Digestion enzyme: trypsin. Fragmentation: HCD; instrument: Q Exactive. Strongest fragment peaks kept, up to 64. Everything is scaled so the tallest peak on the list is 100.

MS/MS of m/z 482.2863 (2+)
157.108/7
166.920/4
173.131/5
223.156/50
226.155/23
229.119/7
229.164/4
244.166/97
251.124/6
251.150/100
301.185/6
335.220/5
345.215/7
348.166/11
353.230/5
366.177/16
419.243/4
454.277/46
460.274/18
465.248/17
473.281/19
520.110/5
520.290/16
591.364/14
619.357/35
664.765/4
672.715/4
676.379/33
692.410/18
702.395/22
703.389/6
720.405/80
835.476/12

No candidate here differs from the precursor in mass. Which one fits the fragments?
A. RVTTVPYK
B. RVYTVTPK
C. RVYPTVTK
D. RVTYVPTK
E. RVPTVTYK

Select B (RVYTVTPK). Series b and y, matched ions: 0 for A, 6 for B, 1 for C, 3 for D and 2 for E.

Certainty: 98%
Peaks accounted for:
244.166: y2
345.215: y3
419.243: b3
520.290: b4
619.357: b5
720.405: b6
226.155: y2-H2O
702.395: b6-H2O
703.389: b6-NH3
591.364: a5
692.410: a6
473.281: prec-H2O++